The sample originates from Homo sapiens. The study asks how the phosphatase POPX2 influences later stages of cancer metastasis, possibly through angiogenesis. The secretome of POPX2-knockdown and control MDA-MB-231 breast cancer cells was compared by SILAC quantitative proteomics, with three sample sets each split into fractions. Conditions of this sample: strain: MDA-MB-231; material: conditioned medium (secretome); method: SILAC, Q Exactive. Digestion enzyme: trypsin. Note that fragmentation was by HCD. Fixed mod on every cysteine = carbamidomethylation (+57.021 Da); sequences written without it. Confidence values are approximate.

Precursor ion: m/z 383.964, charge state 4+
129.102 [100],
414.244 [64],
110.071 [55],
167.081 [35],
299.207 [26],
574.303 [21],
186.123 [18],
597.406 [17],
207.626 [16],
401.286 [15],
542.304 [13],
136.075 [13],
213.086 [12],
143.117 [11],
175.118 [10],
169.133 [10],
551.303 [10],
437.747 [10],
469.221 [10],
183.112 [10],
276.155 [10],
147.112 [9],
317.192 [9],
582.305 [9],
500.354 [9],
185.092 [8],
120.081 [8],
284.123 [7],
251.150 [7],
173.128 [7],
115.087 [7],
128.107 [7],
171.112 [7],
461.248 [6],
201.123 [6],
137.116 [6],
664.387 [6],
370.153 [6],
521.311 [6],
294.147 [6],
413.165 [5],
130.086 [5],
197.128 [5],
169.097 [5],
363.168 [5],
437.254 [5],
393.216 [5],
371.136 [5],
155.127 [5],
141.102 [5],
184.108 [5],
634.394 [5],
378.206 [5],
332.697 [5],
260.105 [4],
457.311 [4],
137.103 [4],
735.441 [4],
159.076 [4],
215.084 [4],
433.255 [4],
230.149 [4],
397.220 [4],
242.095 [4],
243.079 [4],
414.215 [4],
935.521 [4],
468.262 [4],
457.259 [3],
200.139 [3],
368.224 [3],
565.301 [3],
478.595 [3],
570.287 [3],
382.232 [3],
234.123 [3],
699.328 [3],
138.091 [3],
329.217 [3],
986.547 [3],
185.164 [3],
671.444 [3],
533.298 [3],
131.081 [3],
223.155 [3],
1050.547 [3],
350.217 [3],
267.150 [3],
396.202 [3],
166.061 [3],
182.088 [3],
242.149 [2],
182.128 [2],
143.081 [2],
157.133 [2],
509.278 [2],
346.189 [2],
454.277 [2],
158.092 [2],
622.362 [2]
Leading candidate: VTGKPDAETLKVM[+15.9949]K, probability 0.90
Calculated mass: 1531.8280 Da; Matched intensity: 28%; Backbone bonds with an ion: 11 of 13; From protein: Interstitial collagenase (MMP1, P03956); Protein positions: 75-88; Species: Homo sapiens
Annotation:
129.10	y1-H2O
130.09	y1-NH3
147.11	y1
173.13	a2
183.11	b2-H2O
201.12	b2
230.15	a3
242.15	b5 2+
294.15	y2
329.22	y3-CH4SO
368.22	y6 2+
393.22	y3
457.31	y4-CH4SO
468.26	y8 2+
478.60	y13 3+
521.31	y4
542.30	y10-CH4SO 2+
565.30	y10-H2O 2+
574.30	y10 2+
634.39	y5
671.44	y6-CH4SO
735.44	y6
935.52	y8
986.55	y9-CH4SO
1050.55	y9